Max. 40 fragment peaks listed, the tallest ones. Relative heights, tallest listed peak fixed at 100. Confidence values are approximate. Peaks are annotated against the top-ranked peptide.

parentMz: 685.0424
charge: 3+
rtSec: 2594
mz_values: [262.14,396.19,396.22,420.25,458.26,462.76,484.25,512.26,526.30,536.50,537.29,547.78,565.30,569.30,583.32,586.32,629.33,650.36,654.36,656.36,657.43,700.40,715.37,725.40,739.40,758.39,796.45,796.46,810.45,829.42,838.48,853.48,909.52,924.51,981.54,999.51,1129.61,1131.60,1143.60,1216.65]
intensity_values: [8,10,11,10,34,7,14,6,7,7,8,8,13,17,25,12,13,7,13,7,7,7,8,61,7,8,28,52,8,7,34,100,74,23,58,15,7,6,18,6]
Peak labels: 262.14 y2, 396.19 b5-17, 396.22 internal-GPIQ, 458.26 y4, 462.76 y9^2, 484.25 b6, 583.32 b7, 586.32 y5, 654.36 b8, 725.40 b9, 796.46 y7, 838.48 b10, 853.48 y8, 909.52 b11, 924.51 y9, 981.54 y10
Best candidate: VGGAQAVAALAYGAGPIQPVDK - 0.99
Modified residues: none
Calculated mass: 2052.1004 Da
Intensity explained: 70%
Backbone bonds with an ion: 13 of 21
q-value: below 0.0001
Protein match: Histidinol dehydrogenase (hisD, Q9A5V1)
Location: 184-205
Taxon: Caulobacter vibrioides
Measured neutral mass: 2052.105 Da

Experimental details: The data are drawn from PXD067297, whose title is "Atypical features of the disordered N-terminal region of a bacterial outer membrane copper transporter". Biological source: Caulobacter vibrioides NA1000. Conditions of this sample: strain: NA1000; medium: PYE. The digestion used trypsin. Mass spectrometer: timsTOF Pro.